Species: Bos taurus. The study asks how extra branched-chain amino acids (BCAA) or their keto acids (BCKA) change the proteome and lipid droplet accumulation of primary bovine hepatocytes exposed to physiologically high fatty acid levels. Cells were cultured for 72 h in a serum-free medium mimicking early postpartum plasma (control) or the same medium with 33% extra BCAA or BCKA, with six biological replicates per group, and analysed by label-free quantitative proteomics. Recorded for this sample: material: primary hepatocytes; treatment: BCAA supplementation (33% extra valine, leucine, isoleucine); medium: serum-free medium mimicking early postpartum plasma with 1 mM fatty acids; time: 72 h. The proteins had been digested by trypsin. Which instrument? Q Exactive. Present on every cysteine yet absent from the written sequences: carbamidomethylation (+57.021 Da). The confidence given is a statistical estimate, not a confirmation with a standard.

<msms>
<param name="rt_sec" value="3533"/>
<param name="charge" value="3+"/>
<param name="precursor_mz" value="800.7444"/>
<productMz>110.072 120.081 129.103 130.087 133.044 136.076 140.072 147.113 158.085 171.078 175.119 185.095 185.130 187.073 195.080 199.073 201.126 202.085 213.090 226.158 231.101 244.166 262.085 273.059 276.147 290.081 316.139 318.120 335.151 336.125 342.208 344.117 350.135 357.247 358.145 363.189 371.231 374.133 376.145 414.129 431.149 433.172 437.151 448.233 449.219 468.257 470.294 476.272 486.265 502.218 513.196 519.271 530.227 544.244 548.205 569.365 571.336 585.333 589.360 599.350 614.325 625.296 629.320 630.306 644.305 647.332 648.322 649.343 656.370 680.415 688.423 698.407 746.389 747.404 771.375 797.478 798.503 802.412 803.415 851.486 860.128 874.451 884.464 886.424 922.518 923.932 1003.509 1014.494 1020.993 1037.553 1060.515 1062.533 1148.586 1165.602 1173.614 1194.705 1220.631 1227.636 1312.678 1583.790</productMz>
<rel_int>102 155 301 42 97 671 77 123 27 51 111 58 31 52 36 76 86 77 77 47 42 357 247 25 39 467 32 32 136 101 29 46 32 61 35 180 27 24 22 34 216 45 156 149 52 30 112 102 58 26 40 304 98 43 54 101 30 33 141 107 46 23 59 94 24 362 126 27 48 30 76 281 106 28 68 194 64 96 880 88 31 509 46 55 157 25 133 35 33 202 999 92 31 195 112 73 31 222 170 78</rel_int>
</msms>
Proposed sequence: DLKELVVSNNDIGEAGVQALCR (secure)
Chemical formula: C100H170N30O36S | Calculated monoisotopic mass: 2399.2115 Da | Matched intensity: 42% | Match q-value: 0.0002 | Source protein: Ribonuclease inhibitor (RNH1, A0AAA9SSX1) | Species: Bos taurus | Precursor neutral mass: 2399.211 Da | Stretches of unproven order: D1-E4, S8-D11
Peak identities:
  1060.515 y10
  803.415 y7
  874.451 y8
  647.332 y5
  519.271 y4
  698.407 b6
  1227.636 b11
  797.478 b7
  448.233 y3
  335.151 y2
  1003.509 y9
  1173.614 y11
  175.119 y1
  599.350 b5
  746.389 y6
  133.044 C(cam) immonium
  630.306 y5-NH3
  201.126 a2
  486.265 b4
  187.073 int. GE
  614.325 b11^2+
  318.120 y2-NH3
  185.130 int. AL
  371.231 int. LKE
Likely also present: CEFQDAYVLLSEK (2+, m/z 801.38): y1 147.113, b2 290.081, y3 363.189, b3 437.151, y4 476.272, y5 589.360, y6 688.423, y7 851.486, y9 1037.553, y11 1312.678